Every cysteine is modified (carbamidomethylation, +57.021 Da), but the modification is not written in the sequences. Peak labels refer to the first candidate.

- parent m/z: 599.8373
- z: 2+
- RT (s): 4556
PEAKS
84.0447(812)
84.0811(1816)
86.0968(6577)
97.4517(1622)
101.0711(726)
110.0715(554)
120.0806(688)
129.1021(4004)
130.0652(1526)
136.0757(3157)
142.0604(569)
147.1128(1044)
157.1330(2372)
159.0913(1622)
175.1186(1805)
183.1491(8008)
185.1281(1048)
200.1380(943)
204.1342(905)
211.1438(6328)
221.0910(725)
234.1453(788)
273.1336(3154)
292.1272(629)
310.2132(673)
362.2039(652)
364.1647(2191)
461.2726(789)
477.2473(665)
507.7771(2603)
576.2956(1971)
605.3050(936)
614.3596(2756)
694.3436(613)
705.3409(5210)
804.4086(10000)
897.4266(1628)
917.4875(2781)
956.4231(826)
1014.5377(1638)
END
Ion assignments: 147.11: y1 +K | 234.15: y2 +S | 362.20: y3 +Q | 461.27: y4 +V | 576.30: y5 +D | 705.34: y6 +E | 804.41: y7 +V | 917.49: y8 +L | 1014.54: y9 +P | 507.78: y9(2+) | 185.13: b2 +LA | 129.10: y1-H2O | 157.13: a2 | 183.15: internal PL-CO | 211.14: internal PL | 310.21: internal PLV | 84.04: immonium E-H2O | 84.08: immonium K-NH3 | 86.10: immonium L/I | 101.07: immonium Q
Proposed peptides: {"LAPLVEDVQSK": "secure"}
Modified residues: none
Theoretical neutral mass: 1197.6605 Da
Precursor error: -0.4 ppm
Intensity explained: 69%
Cleavages seen: 9 of 10
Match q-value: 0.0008
Peptide ends: one end was not made by the enzyme

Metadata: The proteins underwent trypsin digestion. Instrument = Q Exactive Plus.